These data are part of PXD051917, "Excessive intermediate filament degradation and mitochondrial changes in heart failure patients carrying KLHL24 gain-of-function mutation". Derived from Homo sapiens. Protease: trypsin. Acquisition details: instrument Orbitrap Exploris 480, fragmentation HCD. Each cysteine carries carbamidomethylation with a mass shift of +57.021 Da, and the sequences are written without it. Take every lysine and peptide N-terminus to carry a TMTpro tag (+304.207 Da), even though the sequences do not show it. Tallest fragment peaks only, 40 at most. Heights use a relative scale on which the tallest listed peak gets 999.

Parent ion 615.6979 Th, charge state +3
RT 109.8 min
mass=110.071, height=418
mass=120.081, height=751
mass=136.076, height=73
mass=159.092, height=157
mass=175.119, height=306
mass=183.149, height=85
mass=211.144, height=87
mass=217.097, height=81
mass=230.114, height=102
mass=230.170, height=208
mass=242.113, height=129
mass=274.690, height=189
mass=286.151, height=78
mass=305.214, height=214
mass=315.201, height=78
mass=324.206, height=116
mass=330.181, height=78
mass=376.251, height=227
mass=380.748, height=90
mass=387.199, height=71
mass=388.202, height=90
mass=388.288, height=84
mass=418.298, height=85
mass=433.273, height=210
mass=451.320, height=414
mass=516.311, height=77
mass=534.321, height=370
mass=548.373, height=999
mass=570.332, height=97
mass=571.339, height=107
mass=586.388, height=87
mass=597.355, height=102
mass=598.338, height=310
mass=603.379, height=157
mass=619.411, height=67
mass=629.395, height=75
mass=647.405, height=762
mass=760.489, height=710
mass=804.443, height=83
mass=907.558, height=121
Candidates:
1) QTLLFSATMPK: 99%
Chemical formula: C72[13C]14H143N15[15N]4O22S; Theoretical neutral mass: 1844.0727 Da; Precursor error: -0.4 ppm; From protein: Probable ATP-dependent RNA helicase DDX41 (DDX41, Q9UJV9); Taxon: Homo sapiens; Precursor neutral mass: 1844.072 Da
Peaks accounted for:
mass=110.071, height=418 "?"
mass=120.081, height=751 "F immonium"
mass=136.076, height=73 "?"
mass=159.092, height=157 "?"
mass=175.119, height=306 "?"
mass=183.149, height=85 "?"
mass=211.144, height=87 "?"
mass=217.097, height=81 "?"
mass=230.114, height=102 "?"
mass=230.170, height=208 "?"
mass=242.113, height=129 "?"
mass=274.690, height=189 "y2(2+)"
mass=286.151, height=78 "?"
mass=305.214, height=214 "cleaved tag"
mass=315.201, height=78 "?"
mass=324.206, height=116 "?"
mass=330.181, height=78 "?"
mass=376.251, height=227 "?"
mass=380.748, height=90 "?"
mass=387.199, height=71 "?"
mass=388.202, height=90 "?"
mass=388.288, height=84 "?"
mass=418.298, height=85 "?"
mass=433.273, height=210 "b1"
mass=451.320, height=414 "y1"
mass=516.311, height=77 "b2-H2O"
mass=534.321, height=370 "b2"
mass=548.373, height=999 "y2"
mass=570.332, height=97 "?"
mass=571.339, height=107 "?"
mass=586.388, height=87 "?"
mass=597.355, height=102 "?"
mass=598.338, height=310 "?"
mass=603.379, height=157 "?"
mass=619.411, height=67 "a3"
mass=629.395, height=75 "b3-H2O"
mass=647.405, height=762 "b3"
mass=760.489, height=710 "b4"
mass=804.443, height=83 "?"
mass=907.558, height=121 "b5"